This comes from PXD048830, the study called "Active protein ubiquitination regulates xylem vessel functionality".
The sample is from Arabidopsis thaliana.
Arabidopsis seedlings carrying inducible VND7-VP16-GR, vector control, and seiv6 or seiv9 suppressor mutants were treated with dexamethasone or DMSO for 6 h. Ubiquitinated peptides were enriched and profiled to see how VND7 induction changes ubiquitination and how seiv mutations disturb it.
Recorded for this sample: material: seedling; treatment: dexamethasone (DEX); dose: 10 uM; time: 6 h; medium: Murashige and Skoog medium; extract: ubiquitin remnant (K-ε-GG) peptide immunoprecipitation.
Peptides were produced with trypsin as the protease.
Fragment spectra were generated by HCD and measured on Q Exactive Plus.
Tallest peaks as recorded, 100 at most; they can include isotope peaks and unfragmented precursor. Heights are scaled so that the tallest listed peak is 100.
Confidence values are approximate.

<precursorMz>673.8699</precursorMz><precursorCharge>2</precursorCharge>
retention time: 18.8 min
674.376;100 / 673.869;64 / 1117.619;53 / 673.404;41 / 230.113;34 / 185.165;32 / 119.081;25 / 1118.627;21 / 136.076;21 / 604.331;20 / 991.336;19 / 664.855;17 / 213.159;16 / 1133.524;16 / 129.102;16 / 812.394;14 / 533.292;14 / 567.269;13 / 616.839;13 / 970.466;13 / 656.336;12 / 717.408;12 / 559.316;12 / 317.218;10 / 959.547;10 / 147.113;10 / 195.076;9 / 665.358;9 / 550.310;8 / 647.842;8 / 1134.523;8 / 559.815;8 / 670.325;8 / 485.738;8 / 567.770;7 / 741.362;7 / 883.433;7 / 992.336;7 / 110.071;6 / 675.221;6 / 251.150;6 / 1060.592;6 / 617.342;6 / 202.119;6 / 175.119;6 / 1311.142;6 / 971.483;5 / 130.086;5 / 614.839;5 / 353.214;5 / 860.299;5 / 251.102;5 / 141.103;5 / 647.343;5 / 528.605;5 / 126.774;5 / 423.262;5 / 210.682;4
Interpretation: TQGTK(gg)IASEGLK
ID confidence: very strong
Molecular formula: C56H99N17O21 | Neutral mass: 1345.725 Da | Residues whose order the peaks leave open: T1-Q2, S8-E9, G10-L11
Peaks accounted for:
mz,ion
129.102,y1-H2O
130.086,y1-NH3
147.113,y1
202.119,a2
230.113,b2
317.218,y3
533.292,y5
550.310,y10-H2O 2+
559.316,y10 2+
559.815,y10 2+ 13C
604.331,y6
664.855,precursor-H2O 2+
665.358,precursor-H2O 2+ 13C
673.869,precursor 2+
674.376,precursor 2+ 13C
717.408,y7
959.547,y8
1060.592,y9
1117.619,y10
1118.627,y10 13C